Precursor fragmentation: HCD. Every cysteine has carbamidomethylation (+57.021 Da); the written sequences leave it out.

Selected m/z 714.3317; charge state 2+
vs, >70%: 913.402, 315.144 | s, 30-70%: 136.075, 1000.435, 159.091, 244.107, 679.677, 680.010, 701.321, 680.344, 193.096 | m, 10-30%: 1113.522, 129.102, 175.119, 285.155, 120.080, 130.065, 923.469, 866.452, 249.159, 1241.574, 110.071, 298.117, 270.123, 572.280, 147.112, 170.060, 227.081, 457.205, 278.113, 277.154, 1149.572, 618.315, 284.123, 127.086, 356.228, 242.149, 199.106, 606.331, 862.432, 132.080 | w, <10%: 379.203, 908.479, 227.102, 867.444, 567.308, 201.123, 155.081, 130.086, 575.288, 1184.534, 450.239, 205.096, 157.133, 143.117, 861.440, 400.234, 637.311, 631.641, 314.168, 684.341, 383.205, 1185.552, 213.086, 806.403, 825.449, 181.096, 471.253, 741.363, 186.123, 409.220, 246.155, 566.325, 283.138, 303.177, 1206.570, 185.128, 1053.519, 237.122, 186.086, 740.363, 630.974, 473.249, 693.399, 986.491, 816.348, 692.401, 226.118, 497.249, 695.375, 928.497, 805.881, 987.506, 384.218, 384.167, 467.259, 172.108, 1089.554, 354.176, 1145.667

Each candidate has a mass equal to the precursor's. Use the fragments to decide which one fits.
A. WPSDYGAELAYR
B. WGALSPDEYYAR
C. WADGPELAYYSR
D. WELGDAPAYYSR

The answer is B, WGALSPDEYYAR. b and y ions matched in the spectrum: 3 for A, 13 for B, 2 for C and 2 for D.

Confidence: 99%
Fragment ions:
imm. Y: 136.08
int AL-28: 157.13
imm. W: 159.09
y1: 175.12
int AL: 185.13
int LS: 201.12
int PD: 213.09
int GAL: 242.15
b2: 244.11
y2: 246.16
b3: 315.14
y3: 409.22
y7^2: 457.21
b5-18: 497.25
y4: 572.28
y5: 701.32
y6: 816.35
y7: 913.40
y8: 1000.44
y9: 1113.52
y11: 1241.57